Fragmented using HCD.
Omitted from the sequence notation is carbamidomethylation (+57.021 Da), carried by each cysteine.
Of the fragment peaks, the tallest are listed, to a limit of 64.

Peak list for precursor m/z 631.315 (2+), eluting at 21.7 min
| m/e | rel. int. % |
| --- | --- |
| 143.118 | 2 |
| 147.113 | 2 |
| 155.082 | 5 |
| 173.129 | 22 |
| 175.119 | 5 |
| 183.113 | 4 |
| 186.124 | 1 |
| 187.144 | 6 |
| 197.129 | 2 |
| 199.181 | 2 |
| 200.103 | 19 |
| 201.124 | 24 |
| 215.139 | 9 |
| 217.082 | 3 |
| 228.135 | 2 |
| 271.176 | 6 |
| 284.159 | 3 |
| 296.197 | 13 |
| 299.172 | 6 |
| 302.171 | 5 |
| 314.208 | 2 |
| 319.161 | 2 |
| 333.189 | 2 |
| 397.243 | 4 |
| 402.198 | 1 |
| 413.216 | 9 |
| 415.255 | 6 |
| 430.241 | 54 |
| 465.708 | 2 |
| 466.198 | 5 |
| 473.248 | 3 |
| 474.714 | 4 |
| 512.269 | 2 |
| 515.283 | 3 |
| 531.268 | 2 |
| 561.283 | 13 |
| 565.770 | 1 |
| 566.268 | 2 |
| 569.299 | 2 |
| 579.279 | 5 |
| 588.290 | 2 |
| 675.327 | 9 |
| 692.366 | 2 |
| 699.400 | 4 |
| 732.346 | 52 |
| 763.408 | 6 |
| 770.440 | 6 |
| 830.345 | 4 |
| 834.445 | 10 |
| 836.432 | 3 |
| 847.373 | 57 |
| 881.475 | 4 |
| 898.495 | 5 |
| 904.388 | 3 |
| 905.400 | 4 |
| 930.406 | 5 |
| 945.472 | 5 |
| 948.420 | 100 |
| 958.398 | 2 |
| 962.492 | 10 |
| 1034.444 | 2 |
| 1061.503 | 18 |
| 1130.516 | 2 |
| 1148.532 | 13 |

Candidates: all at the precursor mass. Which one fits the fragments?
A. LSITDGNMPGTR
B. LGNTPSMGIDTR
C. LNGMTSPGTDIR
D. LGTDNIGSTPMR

A fits best.

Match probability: 99%
Fragment ions:
155.082: PG internal
173.129: a2
175.119: y1
183.113: b2-H2O
187.144: IT-CO internal
197.129: IT-H2O internal
201.124: b2
215.139: IT internal
217.082: TD internal
284.159: SIT-H2O internal
296.197: b3-H2O
302.171: SIT internal
314.208: b3
333.189: y3
397.243: b4-H2O
413.216: y4-NH3
415.255: b4
430.241: y4
465.708: y9-H2O^2+
466.198: y9-NH3^2+
474.714: y9^2+
512.269: b5-H2O
561.283: y5
565.770: y11-H2O^2+
566.268: y11-H2O^2+ M+1
569.299: b6-H2O
675.327: y6
732.346: y7
830.345: y8-NH3
847.373: y8
930.406: y9-H2O
948.420: y9
1061.503: y10
1130.516: y11-H2O
1148.532: y11